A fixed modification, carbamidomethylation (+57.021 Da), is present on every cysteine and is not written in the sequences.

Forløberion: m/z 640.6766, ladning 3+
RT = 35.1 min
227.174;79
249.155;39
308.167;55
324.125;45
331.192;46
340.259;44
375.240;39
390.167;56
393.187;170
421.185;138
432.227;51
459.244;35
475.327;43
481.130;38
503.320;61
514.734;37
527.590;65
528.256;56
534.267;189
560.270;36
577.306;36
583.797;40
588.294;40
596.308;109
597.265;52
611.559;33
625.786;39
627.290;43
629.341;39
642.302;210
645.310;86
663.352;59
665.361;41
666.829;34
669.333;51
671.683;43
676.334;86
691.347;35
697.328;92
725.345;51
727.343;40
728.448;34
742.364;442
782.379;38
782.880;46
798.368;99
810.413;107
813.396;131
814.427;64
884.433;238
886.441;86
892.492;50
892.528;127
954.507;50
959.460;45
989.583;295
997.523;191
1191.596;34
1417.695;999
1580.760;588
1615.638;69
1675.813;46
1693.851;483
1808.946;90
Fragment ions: 227.174: b2, 340.259: b3, 390.167: int YPE, 421.185: int PEGH, 459.244: y3, 475.327: a4, 503.320: b4, 527.590: y14+++, 534.267: int PEGHL, 588.294: y4, 596.308: y11++, 627.290: y5-H2O, 629.341: b12-H2O++, 645.310: y5, 725.345: y6-NH3, 742.364: y6, 782.379: y14-NH3++, 782.880: y14-NH3++ iso1, 813.396: y7, 884.433: y8, 997.523: y9, 1191.596: y11, 1417.695: y13, 1580.760: y14, 1675.813: y15-H2O, 1693.851: y15
Top candidate: ILIYPEGHLAAPGEHFR
Estimated probability: 99%
PTMs: none
Molecular formula: C90H134N24O23
Theoretical neutral mass: 1919.0054 Da
Intensity explained: 62%
Protein: 1-acyl-sn-glycerol-3-phosphate acyltransferase (CCNA_01932, A0A0H3C7S4)
Stretches of unproven order: P5-E6, G7-H8, H15-R17

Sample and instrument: The sample under study is from Caulobacter vibrioides NA1000. Recorded for this sample: strain: NA1000; material: whole cells. Enzyme: trypsin. Spectrometer: timsTOF Pro.